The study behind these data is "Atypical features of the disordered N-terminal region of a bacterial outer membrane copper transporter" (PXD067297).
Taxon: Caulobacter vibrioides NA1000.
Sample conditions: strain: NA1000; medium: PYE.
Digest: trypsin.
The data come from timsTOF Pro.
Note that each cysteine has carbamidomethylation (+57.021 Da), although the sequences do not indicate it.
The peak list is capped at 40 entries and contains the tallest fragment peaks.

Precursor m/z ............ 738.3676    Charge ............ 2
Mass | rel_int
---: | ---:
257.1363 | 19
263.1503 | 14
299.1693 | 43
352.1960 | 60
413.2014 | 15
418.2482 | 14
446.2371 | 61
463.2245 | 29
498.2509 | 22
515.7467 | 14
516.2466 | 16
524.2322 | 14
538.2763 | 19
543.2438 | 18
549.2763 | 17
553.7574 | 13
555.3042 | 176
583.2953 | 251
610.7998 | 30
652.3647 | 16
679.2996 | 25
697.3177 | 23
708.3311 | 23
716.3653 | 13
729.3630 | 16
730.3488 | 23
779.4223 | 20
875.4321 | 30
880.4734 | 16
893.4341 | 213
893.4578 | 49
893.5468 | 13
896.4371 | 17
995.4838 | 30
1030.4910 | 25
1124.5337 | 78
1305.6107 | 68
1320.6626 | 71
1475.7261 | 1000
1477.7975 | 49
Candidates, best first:
* AVQFHPVTDEPVH: 0.99
Elemental formula: C67H98N18O20
Monoisotopic mass: 1474.7205 Da
Mass error: +0.1 ppm
Explained intensity: 87%
Bond coverage: 9 of 12
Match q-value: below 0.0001
Taxon: Caulobacter vibrioides
Observed mass: 1474.721 Da
Cleavage: one end was not made by the enzyme
Peak assignments: 352.1960 is y(3), 697.3177 is y(6), 893.4341 is y(8), 1030.4910 is y(9), 515.7467 is y(9)++, 1305.6107 is y(11), 299.1693 is b(3), 446.2371 is b(4), 583.2953 is b(5), 779.4223 is b(7), 880.4734 is b(8), 995.4838 is b(9), 498.2509 is b(9)++, 1124.5337 is b(10), 1320.6626 is b(12), 463.2245 is y(4)-H2O, 679.2996 is y(6)-H2O, 875.4321 is y(8)-H2O, 553.7574 is b(10)-H2O++, 555.3042 is a(5), 729.3630 is p-H2O++, 1475.7261 is p, 413.2014 is internal-PVTD, 516.2466 is y(9)++ isotope